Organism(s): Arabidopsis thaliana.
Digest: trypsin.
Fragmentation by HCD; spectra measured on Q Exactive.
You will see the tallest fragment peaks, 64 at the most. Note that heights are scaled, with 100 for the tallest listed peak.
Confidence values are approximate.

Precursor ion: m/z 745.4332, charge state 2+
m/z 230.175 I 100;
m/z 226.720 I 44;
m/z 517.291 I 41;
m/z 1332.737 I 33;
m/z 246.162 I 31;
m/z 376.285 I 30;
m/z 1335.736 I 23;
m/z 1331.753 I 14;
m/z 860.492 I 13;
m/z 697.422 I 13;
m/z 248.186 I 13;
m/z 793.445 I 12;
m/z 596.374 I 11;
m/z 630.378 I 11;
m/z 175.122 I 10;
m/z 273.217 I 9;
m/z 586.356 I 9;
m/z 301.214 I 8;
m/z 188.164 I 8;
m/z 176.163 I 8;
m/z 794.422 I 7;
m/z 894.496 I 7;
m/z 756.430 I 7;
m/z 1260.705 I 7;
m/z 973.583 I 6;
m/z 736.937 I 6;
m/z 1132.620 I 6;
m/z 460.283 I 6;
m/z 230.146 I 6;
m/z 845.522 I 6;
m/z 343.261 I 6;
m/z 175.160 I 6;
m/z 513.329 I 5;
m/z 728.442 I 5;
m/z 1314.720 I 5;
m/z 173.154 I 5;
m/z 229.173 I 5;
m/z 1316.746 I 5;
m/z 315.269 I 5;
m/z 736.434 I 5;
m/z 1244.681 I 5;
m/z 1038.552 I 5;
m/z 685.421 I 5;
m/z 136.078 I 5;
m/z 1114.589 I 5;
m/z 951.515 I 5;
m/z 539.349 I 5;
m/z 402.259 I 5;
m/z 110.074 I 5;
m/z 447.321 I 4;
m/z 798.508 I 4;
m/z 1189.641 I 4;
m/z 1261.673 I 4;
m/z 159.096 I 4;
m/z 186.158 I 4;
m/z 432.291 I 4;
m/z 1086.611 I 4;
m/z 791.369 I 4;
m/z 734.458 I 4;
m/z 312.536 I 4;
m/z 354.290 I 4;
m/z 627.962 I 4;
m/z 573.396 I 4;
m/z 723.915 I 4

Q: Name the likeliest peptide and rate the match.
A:
* (+229.16)-ATDIYTGYK(+229.16): 0.99

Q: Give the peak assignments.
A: {"230.175": "cleaved tag", "517.291": "b3", "376.285": "y1", "860.492": "y5", "697.422": "y4", "793.445": "b5", "596.374": "y3", "630.378": "b4", "273.217": "a1", "301.214": "b1", "894.496": "b6", "973.583": "y6", "736.937": "parent-H2O 2+ M+1", "736.434": "parent-H2O 2+", "136.078": "imm. Y", "1114.589": "b8", "951.515": "b7", "539.349": "y2", "402.259": "b2", "1189.641": "y8"}

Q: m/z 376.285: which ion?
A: It is y1 at m/z 376.285: the last residue (K), charge 1+.

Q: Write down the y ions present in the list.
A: y1, y2, y3, y4, y5, y6 and y8.